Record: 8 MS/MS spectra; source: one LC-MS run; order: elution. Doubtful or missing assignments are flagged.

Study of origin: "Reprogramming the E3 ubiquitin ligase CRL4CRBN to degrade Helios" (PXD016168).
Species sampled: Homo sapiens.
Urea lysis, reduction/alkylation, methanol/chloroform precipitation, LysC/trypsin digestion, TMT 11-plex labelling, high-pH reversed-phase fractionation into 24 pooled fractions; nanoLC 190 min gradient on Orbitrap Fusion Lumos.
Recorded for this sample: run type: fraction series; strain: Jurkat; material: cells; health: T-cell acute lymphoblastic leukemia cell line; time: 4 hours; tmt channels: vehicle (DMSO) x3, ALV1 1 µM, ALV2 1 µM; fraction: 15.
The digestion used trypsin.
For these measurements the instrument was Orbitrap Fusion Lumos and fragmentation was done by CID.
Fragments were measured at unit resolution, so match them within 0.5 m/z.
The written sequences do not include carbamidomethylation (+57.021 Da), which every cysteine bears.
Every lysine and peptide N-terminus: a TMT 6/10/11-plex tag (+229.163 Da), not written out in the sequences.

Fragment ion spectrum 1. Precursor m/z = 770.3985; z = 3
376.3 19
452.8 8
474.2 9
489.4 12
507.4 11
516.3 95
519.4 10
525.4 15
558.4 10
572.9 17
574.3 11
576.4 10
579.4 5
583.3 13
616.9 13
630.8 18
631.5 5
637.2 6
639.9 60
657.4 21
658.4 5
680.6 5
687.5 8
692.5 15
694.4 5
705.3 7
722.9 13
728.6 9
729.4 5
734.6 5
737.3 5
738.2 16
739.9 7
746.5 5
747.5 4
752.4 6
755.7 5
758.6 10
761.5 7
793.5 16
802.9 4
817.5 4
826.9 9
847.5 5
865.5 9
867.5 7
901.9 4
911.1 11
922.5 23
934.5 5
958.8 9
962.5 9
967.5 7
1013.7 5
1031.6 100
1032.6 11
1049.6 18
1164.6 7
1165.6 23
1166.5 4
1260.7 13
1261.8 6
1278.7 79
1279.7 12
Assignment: not identified

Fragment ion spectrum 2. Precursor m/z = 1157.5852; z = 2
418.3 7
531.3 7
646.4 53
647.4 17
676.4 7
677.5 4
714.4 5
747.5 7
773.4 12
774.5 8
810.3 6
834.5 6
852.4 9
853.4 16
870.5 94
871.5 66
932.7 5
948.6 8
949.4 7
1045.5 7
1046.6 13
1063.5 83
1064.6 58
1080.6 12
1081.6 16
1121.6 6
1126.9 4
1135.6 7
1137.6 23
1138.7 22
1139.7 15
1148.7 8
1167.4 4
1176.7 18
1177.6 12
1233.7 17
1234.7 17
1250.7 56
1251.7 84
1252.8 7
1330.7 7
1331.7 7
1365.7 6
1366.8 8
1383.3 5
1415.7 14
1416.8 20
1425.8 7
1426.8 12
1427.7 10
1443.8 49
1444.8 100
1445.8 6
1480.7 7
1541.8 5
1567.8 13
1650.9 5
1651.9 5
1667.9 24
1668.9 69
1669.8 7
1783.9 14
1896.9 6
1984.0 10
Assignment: TSLDTSN[Deamidated]DLGPLPPGWEER
Certainty: 0.80
Also possible: TSLDTSNDLGPLPPGWEER via the M+1 peak, probability 0.05
A deamidated peptide is hard to tell from a heavier isotope of the unmodified one.
Protein: E3 ubiquitin-protein ligase NEDD4 (NEDD4, P46934)
Peak identities (best match):
418.3 7 b2
531.3 7 b3
646.4 53 b4
647.4 17 b4 iso1
676.4 7 y5
677.5 4 n/a
714.4 5 n/a
747.5 7 b5
773.4 12 y6
774.5 8 n/a
810.3 6 n/a
834.5 6 b6
852.4 9 y7-H2O
853.4 16 y7-NH3
870.5 94 y7
871.5 66 y7 iso1
932.7 5 n/a
948.6 8 n/a
949.4 7 n/a
1045.5 7 n/a
1046.6 13 b8-H2O
1063.5 83 y9-NH3
1064.6 58 n/a
1080.6 12 y9
1081.6 16 n/a
1121.6 6 n/a
1126.9 4 n/a
1135.6 7 n/a
1137.6 23 y10
1138.7 22 n/a
1139.7 15 n/a
1148.7 8 p-H2O²⁺
1167.4 4 n/a
1176.7 18 n/a
1177.6 12 n/a
1233.7 17 y11-NH3
1234.7 17 b10
1250.7 56 y11
1251.7 84 n/a
1252.8 7 n/a
1330.7 7 n/a
1331.7 7 b11
1365.7 6 y12
1366.8 8 n/a
1383.3 5 n/a
1415.7 14 n/a
1416.8 20 a12
1425.8 7 n/a
1426.8 12 b12-H2O
1427.7 10 b12-H2O iso1
1443.8 49 n/a
1444.8 100 b12
1445.8 6 b12 iso1
1480.7 7 y13
1541.8 5 b13
1567.8 13 y14
1650.9 5 y15-H2O
1651.9 5 n/a
1667.9 24 a15
1668.9 69 y15
1669.8 7 y15 iso1
1783.9 14 y16
1896.9 6 y17
1984.0 10 y18

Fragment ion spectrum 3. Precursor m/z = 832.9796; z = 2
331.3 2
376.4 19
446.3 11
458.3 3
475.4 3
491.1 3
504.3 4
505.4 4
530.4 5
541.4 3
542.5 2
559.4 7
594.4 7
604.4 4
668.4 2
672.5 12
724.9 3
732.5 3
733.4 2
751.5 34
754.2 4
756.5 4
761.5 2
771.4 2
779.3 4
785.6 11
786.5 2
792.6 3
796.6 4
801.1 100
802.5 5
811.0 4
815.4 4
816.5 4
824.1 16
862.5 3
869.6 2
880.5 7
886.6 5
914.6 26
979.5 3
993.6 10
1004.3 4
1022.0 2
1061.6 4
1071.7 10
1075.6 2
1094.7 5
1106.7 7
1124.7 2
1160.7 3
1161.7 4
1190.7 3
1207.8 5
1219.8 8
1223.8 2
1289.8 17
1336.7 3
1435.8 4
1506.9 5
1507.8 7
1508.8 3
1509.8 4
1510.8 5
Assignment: TDLLLEPYN[Deamidated]K
Certainty: 0.99
Calculated mass: 1663.9438 Da
Protein: Myosin-9 (MYH9, P35579)
Peak identities:
331.3 2 b1
376.4 19 y1
446.3 11 b2
458.3 3 n/a
475.4 3 n/a
491.1 3 n/a
504.3 4 n/a
505.4 4 n/a
530.4 5 n/a
541.4 3 b3-H2O
542.5 2 n/a
559.4 7 b3
594.4 7 n/a
604.4 4 n/a
668.4 2 n/a
672.5 12 b4
724.9 3 n/a
732.5 3 n/a
733.4 2 n/a
751.5 34 y4
754.2 4 n/a
756.5 4 n/a
761.5 2 n/a
771.4 2 n/a
779.3 4 n/a
785.6 11 b5
786.5 2 b5 iso1
792.6 3 n/a
796.6 4 n/a
801.1 100 n/a
802.5 5 n/a
811.0 4 n/a
815.4 4 n/a
816.5 4 n/a
824.1 16 p-H2O²⁺
862.5 3 y5-H2O
869.6 2 n/a
880.5 7 y5
886.6 5 a6
914.6 26 b6
979.5 3 n/a
993.6 10 y6
1004.3 4 n/a
1022.0 2 n/a
1061.6 4 n/a
1071.7 10 n/a
1075.6 2 n/a
1094.7 5 n/a
1106.7 7 y7
1124.7 2 n/a
1160.7 3 n/a
1161.7 4 n/a
1190.7 3 n/a
1207.8 5 n/a
1219.8 8 y8
1223.8 2 n/a
1289.8 17 b9
1336.7 3 n/a
1435.8 4 n/a
1506.9 5 n/a
1507.8 7 n/a
1508.8 3 n/a
1509.8 4 n/a
1510.8 5 n/a

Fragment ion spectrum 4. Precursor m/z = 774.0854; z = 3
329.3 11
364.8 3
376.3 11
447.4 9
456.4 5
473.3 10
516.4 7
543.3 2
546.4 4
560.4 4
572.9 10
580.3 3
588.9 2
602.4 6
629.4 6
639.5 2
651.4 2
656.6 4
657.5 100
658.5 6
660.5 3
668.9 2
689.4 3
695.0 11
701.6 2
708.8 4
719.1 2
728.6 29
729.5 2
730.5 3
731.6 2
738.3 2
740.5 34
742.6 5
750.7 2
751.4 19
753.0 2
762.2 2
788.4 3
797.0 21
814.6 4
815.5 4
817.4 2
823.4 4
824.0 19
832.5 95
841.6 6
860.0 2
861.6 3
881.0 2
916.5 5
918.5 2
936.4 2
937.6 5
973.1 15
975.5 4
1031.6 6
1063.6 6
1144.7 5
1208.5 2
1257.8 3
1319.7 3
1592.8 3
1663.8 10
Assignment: IIS[Formyl]NASCTTNCLAPLAK
Certainty: 0.75
Also possible: IISNASCTT[Formyl]NCLAPLAK, probability 0.05; IISNASCT[Formyl]TNCLAPLAK, probability 0.05; something unlisted, probability 0.15
The doubt is over which residue is modified.
Protein: Glyceraldehyde-3-phosphate dehydrogenase (GAPDH, P04406)
Peak identities (best match):
329.3 11 y4²⁺
364.8 3 y5²⁺
376.3 11 y1
447.4 9 y2
456.4 5 b2
473.3 10 n/a
516.4 7 n/a
543.3 2 n/a
546.4 4 n/a
560.4 4 y3
572.9 10 n/a
580.3 3 n/a
588.9 2 n/a
602.4 6 n/a
629.4 6 n/a
639.5 2 y4-H2O
651.4 2 n/a
656.6 4 n/a
657.5 100 y4
658.5 6 y4 iso1
660.5 3 b10²⁺
668.9 2 n/a
689.4 3 n/a
695.0 11 n/a
701.6 2 n/a
708.8 4 n/a
719.1 2 n/a
728.6 29 y5
729.5 2 y5 iso1
730.5 3 y11-H2O²⁺
731.6 2 n/a
738.3 2 n/a
740.5 34 b11²⁺
742.6 5 n/a
750.7 2 n/a
751.4 19 n/a
753.0 2 n/a
762.2 2 n/a
788.4 3 n/a
797.0 21 b12²⁺
814.6 4 n/a
815.5 4 a6
817.4 2 n/a
823.4 4 n/a
824.0 19 n/a
832.5 95 b13²⁺
841.6 6 y6
860.0 2 n/a
861.6 3 n/a
881.0 2 b14²⁺
916.5 5 n/a
918.5 2 n/a
936.4 2 n/a
937.6 5 b15²⁺
973.1 15 b16²⁺
975.5 4 a7
1031.6 6 n/a
1063.6 6 n/a
1144.7 5 n/a
1208.5 2 n/a
1257.8 3 n/a
1319.7 3 b10
1592.8 3 b12
1663.8 10 b13

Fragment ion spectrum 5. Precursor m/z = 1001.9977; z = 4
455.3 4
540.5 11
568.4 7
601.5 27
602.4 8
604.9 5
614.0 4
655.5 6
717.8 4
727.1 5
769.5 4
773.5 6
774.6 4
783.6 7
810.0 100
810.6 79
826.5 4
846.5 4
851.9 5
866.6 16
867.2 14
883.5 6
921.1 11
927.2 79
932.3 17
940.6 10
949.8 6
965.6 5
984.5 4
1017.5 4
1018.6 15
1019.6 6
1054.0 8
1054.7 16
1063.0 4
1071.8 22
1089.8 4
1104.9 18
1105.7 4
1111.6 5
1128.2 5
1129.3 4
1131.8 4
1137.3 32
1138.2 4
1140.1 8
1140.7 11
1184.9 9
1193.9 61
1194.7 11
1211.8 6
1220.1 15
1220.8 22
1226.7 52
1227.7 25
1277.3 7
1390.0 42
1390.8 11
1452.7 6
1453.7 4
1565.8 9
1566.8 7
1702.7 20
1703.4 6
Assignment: PQLSGGGGGGGGDPELCATDEMIPFKDEGDPQK via the M+1 peak
Certainty: 0.99
Calculated mass: 4002.9548 Da
Protein: Lymphoid enhancer-binding factor 1 (LEF1, Q9UJU2)
Peak identities:
455.3 4 b2
540.5 11 a3
568.4 7 b3
601.5 27 y3
602.4 8 y3 iso1
604.9 5 n/a
614.0 4 n/a
655.5 6 b4
717.8 4 n/a
727.1 5 n/a
769.5 4 b6
773.5 6 y5
774.6 4 n/a
783.6 7 b16²⁺
810.0 100 y10²⁺
810.6 79 n/a
826.5 4 b7
846.5 4 n/a
851.9 5 n/a
866.6 16 b8-NH3 or y11²⁺
867.2 14 n/a
883.5 6 b8
921.1 11 y20-H2O³⁺
927.2 79 y20³⁺
932.3 17 y12²⁺
940.6 10 b9
949.8 6 b19²⁺
965.6 5 n/a
984.5 4 y22³⁺
1017.5 4 y7
1018.6 15 n/a
1019.6 6 n/a
1054.0 8 y14²⁺
1054.7 16 b11
1063.0 4 n/a
1071.8 22 b21²⁺
1089.8 4 n/a
1104.9 18 y15²⁺
1105.7 4 n/a
1111.6 5 b12
1128.2 5 b22-H2O²⁺
1129.3 4 n/a
1131.8 4 n/a
1137.3 32 b22²⁺
1138.2 4 n/a
1140.1 8 y16²⁺
1140.7 11 n/a
1184.9 9 b23-H2O²⁺
1193.9 61 b23²⁺
1194.7 11 n/a
1211.8 6 n/a
1220.1 15 y17²⁺
1220.8 22 n/a
1226.7 52 b13
1227.7 25 b13 iso1
1277.3 7 n/a
1390.0 42 y20²⁺
1390.8 11 n/a
1452.7 6 b15
1453.7 4 b15 iso1
1565.8 9 b16
1566.8 7 b16 iso1
1702.7 20 b30²⁺
1703.4 6 n/a

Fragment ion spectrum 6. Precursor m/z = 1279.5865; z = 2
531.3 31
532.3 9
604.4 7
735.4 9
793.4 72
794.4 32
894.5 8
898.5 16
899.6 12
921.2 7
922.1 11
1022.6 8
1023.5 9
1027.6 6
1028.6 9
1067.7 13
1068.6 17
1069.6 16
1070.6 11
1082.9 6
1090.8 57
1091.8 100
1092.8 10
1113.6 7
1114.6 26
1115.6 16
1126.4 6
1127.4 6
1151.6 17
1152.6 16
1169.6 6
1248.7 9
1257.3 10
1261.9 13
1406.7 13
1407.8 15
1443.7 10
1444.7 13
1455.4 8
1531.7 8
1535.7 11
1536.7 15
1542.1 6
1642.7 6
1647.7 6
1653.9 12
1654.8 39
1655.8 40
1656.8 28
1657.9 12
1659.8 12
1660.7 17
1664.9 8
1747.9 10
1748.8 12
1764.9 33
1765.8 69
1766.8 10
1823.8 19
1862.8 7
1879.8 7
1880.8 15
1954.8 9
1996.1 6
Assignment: WDFDTQEEYSEYMNNK via the M+1 peak
Certainty: 0.65
Also possible: WDFDTQ[Deamidated]EEYSEYMNNK, probability 0.35
A deamidated peptide is hard to tell from a heavier isotope of the unmodified one.
Protein: Protein Red (IK, Q13123)
Peak identities (best match):
531.3 31 b2
532.3 9 b2 iso1
604.4 7 y3
735.4 9 y4
793.4 72 b4
794.4 32 b4 iso1
894.5 8 b5
898.5 16 y5
899.6 12 y5 iso1
921.2 7 n/a
922.1 11 n/a
1022.6 8 b6
1023.5 9 n/a
1027.6 6 y6
1028.6 9 n/a
1067.7 13 n/a
1068.6 17 n/a
1069.6 16 n/a
1070.6 11 n/a
1082.9 6 n/a
1090.8 57 n/a
1091.8 100 n/a
1092.8 10 n/a
1113.6 7 n/a
1114.6 26 y7
1115.6 16 y7 iso1
1126.4 6 n/a
1127.4 6 n/a
1151.6 17 b7
1152.6 16 b7 iso1
1169.6 6 n/a
1248.7 9 n/a
1257.3 10 n/a
1261.9 13 n/a
1406.7 13 y9
1407.8 15 y9 iso1
1443.7 10 b9
1444.7 13 n/a
1455.4 8 n/a
1531.7 8 n/a
1535.7 11 y10
1536.7 15 n/a
1542.1 6 n/a
1642.7 6 b11-NH3
1647.7 6 n/a
1653.9 12 n/a
1654.8 39 n/a
1655.8 40 n/a
1656.8 28 n/a
1657.9 12 n/a
1659.8 12 b11
1660.7 17 n/a
1664.9 8 n/a
1747.9 10 y12-NH3
1748.8 12 y12-NH3 iso1
1764.9 33 y12
1765.8 69 n/a
1766.8 10 n/a
1823.8 19 n/a
1862.8 7 y13-NH3
1879.8 7 y13
1880.8 15 n/a
1954.8 9 n/a
1996.1 6 n/a

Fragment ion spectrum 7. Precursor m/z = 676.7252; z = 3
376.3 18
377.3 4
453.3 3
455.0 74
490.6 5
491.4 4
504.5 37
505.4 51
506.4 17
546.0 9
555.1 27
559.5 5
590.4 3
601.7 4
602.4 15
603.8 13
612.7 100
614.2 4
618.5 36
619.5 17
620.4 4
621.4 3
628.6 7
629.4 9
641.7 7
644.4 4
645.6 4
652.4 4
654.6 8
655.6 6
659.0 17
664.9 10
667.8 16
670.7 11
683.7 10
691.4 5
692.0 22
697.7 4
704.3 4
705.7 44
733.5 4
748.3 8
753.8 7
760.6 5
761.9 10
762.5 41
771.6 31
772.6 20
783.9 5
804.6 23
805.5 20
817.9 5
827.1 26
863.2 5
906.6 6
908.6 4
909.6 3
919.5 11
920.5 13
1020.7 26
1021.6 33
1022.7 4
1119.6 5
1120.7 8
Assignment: EVTLVHVTDWIEK via the M+1 peak
Certainty: 0.99
Calculated mass: 2026.1505 Da
Protein: Testis-expressed protein 2 (TEX2, Q8IWB9)
Peak identities:
376.3 18 y1
377.3 4 y1 iso1
453.3 3 n/a
455.0 74 b6²⁺
490.6 5 n/a
491.4 4 n/a
504.5 37 b7²⁺
505.4 51 y2
506.4 17 y2 iso1
546.0 9 b8-H2O²⁺
555.1 27 b8²⁺
559.5 5 b3
590.4 3 n/a
601.7 4 n/a
602.4 15 n/a
603.8 13 n/a
612.7 100 b9²⁺
614.2 4 n/a
618.5 36 y3
619.5 17 y3 iso1
620.4 4 n/a
621.4 3 n/a
628.6 7 n/a
629.4 9 n/a
641.7 7 n/a
644.4 4 a4
645.6 4 n/a
652.4 4 n/a
654.6 8 n/a
655.6 6 n/a
659.0 17 n/a
664.9 10 n/a
667.8 16 n/a
670.7 11 p-H2O³⁺
683.7 10 n/a
691.4 5 n/a
692.0 22 n/a
697.7 4 n/a
704.3 4 n/a
705.7 44 b10²⁺
733.5 4 n/a
748.3 8 n/a
753.8 7 n/a
760.6 5 n/a
761.9 10 b11²⁺
762.5 41 n/a
771.6 31 b5
772.6 20 n/a
783.9 5 n/a
804.6 23 y4
805.5 20 n/a
817.9 5 n/a
827.1 26 n/a
863.2 5 n/a
906.6 6 n/a
908.6 4 b6
909.6 3 n/a
919.5 11 y5
920.5 13 n/a
1020.7 26 y6
1021.6 33 n/a
1022.7 4 n/a
1119.6 5 y7
1120.7 8 n/a

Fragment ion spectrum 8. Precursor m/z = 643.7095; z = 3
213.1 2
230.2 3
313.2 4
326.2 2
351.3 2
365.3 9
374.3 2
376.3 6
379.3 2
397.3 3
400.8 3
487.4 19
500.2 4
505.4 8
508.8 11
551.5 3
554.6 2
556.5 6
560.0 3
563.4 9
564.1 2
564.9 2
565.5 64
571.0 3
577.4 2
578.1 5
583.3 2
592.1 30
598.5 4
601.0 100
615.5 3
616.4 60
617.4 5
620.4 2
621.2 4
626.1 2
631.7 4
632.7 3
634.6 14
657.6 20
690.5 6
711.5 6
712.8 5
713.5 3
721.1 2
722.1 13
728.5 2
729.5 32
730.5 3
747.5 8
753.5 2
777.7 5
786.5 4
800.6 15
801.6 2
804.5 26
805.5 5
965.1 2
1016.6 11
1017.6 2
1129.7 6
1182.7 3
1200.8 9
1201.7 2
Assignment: unidentified